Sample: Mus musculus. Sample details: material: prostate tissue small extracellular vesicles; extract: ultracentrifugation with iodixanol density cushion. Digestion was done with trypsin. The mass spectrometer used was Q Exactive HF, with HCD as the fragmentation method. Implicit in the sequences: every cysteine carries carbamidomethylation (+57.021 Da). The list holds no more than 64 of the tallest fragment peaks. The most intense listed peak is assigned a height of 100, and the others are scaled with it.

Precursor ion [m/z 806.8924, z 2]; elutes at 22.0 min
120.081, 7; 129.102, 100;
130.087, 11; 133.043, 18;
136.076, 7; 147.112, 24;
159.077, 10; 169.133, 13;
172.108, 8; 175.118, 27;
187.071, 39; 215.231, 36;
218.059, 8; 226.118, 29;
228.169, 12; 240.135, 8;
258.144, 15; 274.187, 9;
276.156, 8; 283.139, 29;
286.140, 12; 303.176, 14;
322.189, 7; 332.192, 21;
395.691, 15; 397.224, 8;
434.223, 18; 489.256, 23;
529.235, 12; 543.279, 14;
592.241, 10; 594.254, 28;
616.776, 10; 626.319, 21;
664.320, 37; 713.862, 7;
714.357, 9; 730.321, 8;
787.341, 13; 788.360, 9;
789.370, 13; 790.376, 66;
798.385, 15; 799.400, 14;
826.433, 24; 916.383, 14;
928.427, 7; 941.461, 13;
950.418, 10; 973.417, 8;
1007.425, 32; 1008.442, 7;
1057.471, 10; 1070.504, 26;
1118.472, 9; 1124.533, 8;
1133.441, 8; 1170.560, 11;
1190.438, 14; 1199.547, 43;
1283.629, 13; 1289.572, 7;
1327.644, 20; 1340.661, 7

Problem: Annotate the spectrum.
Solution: 175.118 [y1], 303.176 [y2], 489.256 [y3], 626.319 [y4], 826.433 [y6], 941.461 [y7], 1070.504 [y8], 1199.547 [y9], 1327.644 [y10], 664.320 [y10^2+], 713.862 [y11^2+], 187.071 [b2], 286.140 [b3], 543.279 [b5], 787.341 [b7], 1124.533 [b10], 159.077 [a2], 258.144 [a3], 798.385 [parent-NH3^2+], 714.357 [y11^2+ M+1]

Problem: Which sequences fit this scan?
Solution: DAVKEEDSLHWQR
Match probability: 99%